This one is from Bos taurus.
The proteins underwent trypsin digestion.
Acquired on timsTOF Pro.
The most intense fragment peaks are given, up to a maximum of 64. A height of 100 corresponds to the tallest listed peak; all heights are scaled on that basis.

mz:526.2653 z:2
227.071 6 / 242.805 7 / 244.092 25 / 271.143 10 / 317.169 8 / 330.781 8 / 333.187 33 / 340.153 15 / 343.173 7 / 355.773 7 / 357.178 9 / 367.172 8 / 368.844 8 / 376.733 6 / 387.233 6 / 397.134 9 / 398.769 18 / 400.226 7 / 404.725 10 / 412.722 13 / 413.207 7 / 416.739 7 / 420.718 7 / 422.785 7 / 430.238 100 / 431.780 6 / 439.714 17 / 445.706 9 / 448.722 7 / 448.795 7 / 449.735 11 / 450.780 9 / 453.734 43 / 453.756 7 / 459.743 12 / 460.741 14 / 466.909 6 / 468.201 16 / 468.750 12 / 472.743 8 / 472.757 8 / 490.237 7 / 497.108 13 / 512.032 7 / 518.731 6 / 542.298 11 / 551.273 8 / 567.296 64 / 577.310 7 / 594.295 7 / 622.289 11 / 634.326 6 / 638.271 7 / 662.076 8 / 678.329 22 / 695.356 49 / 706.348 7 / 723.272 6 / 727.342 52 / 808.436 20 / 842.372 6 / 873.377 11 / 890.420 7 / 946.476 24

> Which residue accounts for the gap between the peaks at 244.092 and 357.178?
The interval measures 113.086 and matches leucine or isoleucine (L/I), residue mass 113.084.

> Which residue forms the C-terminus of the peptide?
It is arginine (R).

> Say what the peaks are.
| m/z | ion |
|---|---|
| 333.187 | y3 |
| 430.238 | y4 |
| 567.296 | y5 |
| 695.356 | y6 |
| 808.436 | y7 |
| 404.725 | y7^2+ |
| 468.750 | y8^2+ |
| 244.092 | b2 |
| 357.178 | b3 |
| 622.289 | b5 |
| 413.207 | y4-17 |
| 678.329 | y6-17 |
| 459.743 | y8-18^2+ |
| 340.153 | b3-17 |
| 468.201 | b4-17 |
| 594.295 | a5 |

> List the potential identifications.
DQLQHPSAR
Confidence in the match: secure
Competing matches: n/a

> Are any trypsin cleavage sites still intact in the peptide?
No missed cleavages.

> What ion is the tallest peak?
The peak at m/z 430.238 is assigned to y4, which represents the last 4 residues (PSAR), charge 1+.

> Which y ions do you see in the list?
y3, y4, y5, y6, y7 and y8.

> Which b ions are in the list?
b2, b3 and b5.